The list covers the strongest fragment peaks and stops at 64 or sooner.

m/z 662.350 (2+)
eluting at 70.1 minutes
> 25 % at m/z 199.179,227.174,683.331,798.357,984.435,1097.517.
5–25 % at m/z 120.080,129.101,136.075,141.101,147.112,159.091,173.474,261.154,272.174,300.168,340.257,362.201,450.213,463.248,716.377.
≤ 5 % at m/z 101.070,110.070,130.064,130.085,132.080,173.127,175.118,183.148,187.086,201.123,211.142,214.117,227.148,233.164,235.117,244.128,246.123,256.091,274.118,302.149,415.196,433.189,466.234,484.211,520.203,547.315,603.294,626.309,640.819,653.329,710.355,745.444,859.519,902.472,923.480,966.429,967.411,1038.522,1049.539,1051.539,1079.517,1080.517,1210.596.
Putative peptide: LIIWDGYTTNK, 0.99
PTMs: none | Chemical formula: C62H94N14O18 | Calculated monoisotopic mass: 1322.6871 Da | Share of listed intensity explained: 76% | Backbone bonds with an ion: 10 of 10 | Stretches of unproven order: none
Peak assignments: y1-H2O at 129.101, y1-NH3 at 130.085, immonium Y at 136.075, y1 at 147.112, immonium W at 159.091, a2 at 199.179, b2 at 227.174, y2-NH3 at 244.128, y2 at 261.154, int IW-CO at 272.174, int IW at 300.168, b3 at 340.257, y3 at 362.201, int IWD at 415.196, y4 at 463.248, y8-NH3++ at 484.211, y5 at 626.309, y6 at 683.331, y7 at 798.357, y8-H2O at 966.429, y8-NH3 at 967.411, y8 at 984.435, y9-H2O at 1079.517, y9 at 1097.517, y10 at 1210.596

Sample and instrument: Sample organism: Labeo rohita. Sample conditions: material: intestine tissue; treatment: vehicle (PBS injection); time: 48 hours post infection. Peptides were produced with trypsin as the protease. Instrument: Orbitrap Fusion; fragmentation: HCD.